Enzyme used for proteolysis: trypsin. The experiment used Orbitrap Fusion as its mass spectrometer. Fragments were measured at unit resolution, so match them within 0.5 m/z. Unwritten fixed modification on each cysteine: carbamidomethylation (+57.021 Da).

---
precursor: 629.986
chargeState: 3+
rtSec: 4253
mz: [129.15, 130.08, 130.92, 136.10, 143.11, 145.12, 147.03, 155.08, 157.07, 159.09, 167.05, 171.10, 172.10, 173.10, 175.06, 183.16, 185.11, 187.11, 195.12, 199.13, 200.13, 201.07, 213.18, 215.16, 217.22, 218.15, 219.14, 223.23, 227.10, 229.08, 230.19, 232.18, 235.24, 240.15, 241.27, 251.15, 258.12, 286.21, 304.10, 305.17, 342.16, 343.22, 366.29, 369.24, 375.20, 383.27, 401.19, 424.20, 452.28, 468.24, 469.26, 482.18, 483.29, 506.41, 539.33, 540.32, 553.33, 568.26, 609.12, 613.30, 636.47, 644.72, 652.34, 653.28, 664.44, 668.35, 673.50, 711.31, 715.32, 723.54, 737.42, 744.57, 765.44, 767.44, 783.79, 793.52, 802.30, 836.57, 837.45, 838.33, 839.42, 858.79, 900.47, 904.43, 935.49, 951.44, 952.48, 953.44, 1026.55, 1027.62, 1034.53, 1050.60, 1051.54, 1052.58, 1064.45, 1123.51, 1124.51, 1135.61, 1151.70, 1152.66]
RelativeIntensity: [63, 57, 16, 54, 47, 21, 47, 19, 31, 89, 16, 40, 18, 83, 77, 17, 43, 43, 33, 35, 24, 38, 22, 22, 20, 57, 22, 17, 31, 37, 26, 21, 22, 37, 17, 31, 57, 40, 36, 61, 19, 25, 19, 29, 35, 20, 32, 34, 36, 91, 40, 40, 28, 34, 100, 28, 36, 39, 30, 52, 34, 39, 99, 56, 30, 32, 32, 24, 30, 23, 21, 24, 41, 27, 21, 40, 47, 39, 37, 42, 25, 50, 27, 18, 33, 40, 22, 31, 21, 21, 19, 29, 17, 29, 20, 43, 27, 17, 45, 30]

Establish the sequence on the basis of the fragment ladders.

The neutral mass calculated from the precursor m/z 629.986 and charge 3+ is 1886.936 Da.

Beginning at water plus a proton (19.018), read the y ions from the C-terminus:
y1 147.03: +128.01 = K/Q
y2 218.15: +71.12 = A
y3 305.17: +87.02 = S
y4 468.24: +163.07 = Y
y5 539.33: +71.09 = A
y6 652.34: +113.01 = L/I
y7 765.44: +113.10 = L/I
y8 836.57: +71.13 = A
y9 935.49: +98.92 = V
y10 1050.60: +115.11 = D
y11 1151.70: +101.10 = T
What is left from the last y ion to MH+: 736.24 = a gap, not read here

For the b series, read from the N-terminus and start from a proton (1.007):
b2 173.10: +172.09 = a gap (could be A + T, or D + G, in either order)
b3 286.21: +113.11 = L/I
b4 401.19: +114.98 = D
b? 737.42: +336.23 = a gap, not read here
b? 838.33: +100.91 = T
b? 953.44: +115.11 = D
b? 1052.58: +99.14 = V
b? 1123.51: +70.93 = A

Sequence with mass gaps: <gap 172.09>LD<gap 336.23>TDVALLAYSA(K/Q). Mass does not tell L from I, so L stands for either.

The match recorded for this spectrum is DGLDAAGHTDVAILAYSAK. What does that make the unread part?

DG weighs 172.048, for the gap of 172.09.
AAGH weighs 336.155, for the gap of 336.23.
The whole peptide comes to 1886.937 Da, against 1886.936 measured.

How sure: firm
Explained peaks: 147.03 y1 +K; 218.15 y2 +A; 305.17 y3 +S; 468.24 y4 +Y; 539.33 y5 +A; 652.34 y6 +L; 765.44 y7 +I; 836.57 y8 +A; 935.49 y9 +V; 1050.60 y10 +D; 1151.70 y11 +T; 644.72 y12++ +H; 673.50 y13++ +G; 744.57 y15++ +AA; 802.30 y16++ +D; 858.79 y17++ +L; 173.10 b2 +DG; 286.21 b3 +L; 401.19 b4 +D; 737.42 b8; 369.24 b8++; 838.33 b9 +T; 953.44 b10 +D; 1052.58 b11 +V; 1123.51 b12 +A; 711.31 b15++ +ILA; 664.44 y13-H2O++; 155.08 b2-H2O; 145.12 a2; 258.12 a3; 383.27 y7++ or b4-H2O; 136.10 imm(Y); 540.32 y5 isotope; 653.28 y6 isotope; 839.42 b9 isotope; 1051.54 y10 isotope; 1124.51 b12 isotope; 1152.66 y11 isotope